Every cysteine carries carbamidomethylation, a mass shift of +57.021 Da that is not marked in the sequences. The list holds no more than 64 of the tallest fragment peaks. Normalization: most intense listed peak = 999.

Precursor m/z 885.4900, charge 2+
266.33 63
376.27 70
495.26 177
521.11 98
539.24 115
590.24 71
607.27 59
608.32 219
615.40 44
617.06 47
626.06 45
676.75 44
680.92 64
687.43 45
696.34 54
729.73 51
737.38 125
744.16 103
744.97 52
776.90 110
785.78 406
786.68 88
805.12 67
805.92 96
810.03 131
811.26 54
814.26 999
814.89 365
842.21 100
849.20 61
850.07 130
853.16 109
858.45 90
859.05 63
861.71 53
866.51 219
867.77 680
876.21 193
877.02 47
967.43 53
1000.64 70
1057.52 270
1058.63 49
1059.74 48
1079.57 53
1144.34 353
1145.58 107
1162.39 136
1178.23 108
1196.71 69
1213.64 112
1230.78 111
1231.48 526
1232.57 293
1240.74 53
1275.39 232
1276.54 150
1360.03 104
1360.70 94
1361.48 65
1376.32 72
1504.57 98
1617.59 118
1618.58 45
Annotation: y2 +LK[Label:13C(6)] (266.33), y4 +TQ (495.26), y5 +I (608.32), y6 +E (737.38), y7 +E (866.51), y8 +K[Label:13C(6)] (1000.64), y9 +G (1057.52), y10 +S (1144.34), y11 +S (1231.48), y12 +E (1360.70), y12 2+ (680.92), y14 2+ +PL (785.78), y15 2+ +G (814.26), y16 2+ +A (850.07), b6 (539.24), b7 +S (626.06), b12 (1162.39), b13 +I (1275.39), b15 +TQ (1504.57), b16 +L (1617.59), y3-H2O (376.27), y5-H2O (590.24), y11-H2O (1213.64), y11-H2O 2+ (607.27), y14-H2O 2+ (776.90), b6-H2O (521.11), precursor-H2O 2+ (876.21), y9 iso1 (1058.63), y11 iso1 (1232.57), b13 iso1 (1276.54), b16 iso1 (1618.58)
Suggested sequence: AAGPLESSGK[Label:13C(6)]EEITQLK[Label:13C(6)] (confident)
Modified residues: a heavy SILAC label on K10 and a heavy SILAC label on K17; Molecular formula: C63[13C]12H128N20O28; Calculated mass: 1768.9610 Da; Mass error: +2.5 ppm; Bonds covered: 14 of 16; Species: Mus musculus; Observed mass: 1768.965 Da; Order not shown by the fragments: P4-L5, T14-Q15

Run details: The sample under study is from Mus musculus. Conditions of this sample: strain: TtT/GF; material: cultured cells; silac mix: vehicle (light) and SB431542 TGFβ receptor I inhibitor (heavy); fraction: fraction 5. Digestion was done with trypsin. Tandem mass spectra were obtained on LTQ Orbitrap. Fragment masses are of low resolution, good to about 0.5 m/z.